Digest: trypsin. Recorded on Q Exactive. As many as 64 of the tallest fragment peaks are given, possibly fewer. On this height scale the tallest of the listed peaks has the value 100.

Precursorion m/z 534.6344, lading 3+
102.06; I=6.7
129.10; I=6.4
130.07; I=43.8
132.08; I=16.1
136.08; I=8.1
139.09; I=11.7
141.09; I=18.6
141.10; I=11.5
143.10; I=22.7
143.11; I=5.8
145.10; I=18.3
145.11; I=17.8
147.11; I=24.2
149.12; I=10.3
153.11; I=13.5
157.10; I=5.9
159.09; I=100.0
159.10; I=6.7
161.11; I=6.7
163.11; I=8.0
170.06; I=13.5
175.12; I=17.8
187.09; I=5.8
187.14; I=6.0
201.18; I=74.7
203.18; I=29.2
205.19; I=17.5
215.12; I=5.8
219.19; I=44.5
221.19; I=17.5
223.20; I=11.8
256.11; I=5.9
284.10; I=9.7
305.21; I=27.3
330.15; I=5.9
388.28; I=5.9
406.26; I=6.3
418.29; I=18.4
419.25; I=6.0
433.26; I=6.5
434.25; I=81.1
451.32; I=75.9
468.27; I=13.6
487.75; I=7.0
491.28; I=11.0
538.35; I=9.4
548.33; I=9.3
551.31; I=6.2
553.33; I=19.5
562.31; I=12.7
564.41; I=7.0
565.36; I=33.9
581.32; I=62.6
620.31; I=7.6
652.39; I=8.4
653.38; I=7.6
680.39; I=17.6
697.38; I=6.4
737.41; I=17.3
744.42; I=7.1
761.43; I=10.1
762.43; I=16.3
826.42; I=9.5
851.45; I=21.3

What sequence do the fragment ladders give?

At charge 3+, a precursor m/z of 534.6344 gives a neutral mass of 1600.881 Da.

Start at 1.007 (a proton) and follow the b series from the N-terminus:
b1 434.25: +433.24 = E with the terminal +304.21
b2 581.32: +147.07 = F
b3 680.39: +99.07 = V
b4 737.41: +57.02 = G
b5 851.45: +114.04 = N
Subtracting water and the last b ion from MH+: 732.43 = unidentified residues

What the steps support is (+304.21)-EFVGN(732.43 Da); they leave the rest open.

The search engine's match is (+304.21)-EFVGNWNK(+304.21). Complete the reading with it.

732.43: WNK(+304.21), 732.423 by calculation
The whole peptide comes to 1600.882 Da, against 1600.881 measured.

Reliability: 99%
Annotated peaks:
| m/z | ion |
|---|---|
| 102.06 | immonium E |
| 159.09 | immonium W |
| 305.21 | cleaved tag |
| 406.26 | a1 |
| 434.25 | b1 |
| 451.32 | y1 |
| 548.33 | y2-NH3 |
| 553.33 | a2 |
| 565.36 | y2 |
| 581.32 | b2 |
| 652.39 | a3 |
| 680.39 | b3 |
| 737.41 | b4 |
| 851.45 | b5 |